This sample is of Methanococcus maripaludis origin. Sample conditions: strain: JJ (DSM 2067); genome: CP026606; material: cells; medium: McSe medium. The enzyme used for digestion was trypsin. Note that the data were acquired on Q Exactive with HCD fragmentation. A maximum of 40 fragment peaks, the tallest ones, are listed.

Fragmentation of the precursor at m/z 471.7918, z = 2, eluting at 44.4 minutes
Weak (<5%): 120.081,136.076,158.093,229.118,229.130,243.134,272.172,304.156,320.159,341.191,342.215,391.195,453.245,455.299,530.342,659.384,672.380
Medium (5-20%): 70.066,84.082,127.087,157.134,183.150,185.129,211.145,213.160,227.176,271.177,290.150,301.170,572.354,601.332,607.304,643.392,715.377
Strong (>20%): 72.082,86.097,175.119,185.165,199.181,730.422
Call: LVSAVNLAR
Estimated probability: 99%
PTMs: none
Molecular formula: C41H75N13O12
Calculated mass: 941.5658 Da
Share of listed intensity explained: 62%
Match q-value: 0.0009
Protein match: AMP phosphorylase (MMP0327, Q6M0E4)
Residues: 479-487
Measured neutral mass: 941.569 Da
Residues whose order the peaks leave open: L1-V2, V5-A8
Peak labels:
imm(L/I): 86.10
a2: 185.17
y7: 730.42
imm(V): 72.08
y1: 175.12
int LA-CO: 157.13
b2: 213.16
int LA: 185.13
y5: 572.35
y6: 643.39
y3-NH3: 342.22
y1-NH3: 158.09
y2-NH3: 229.13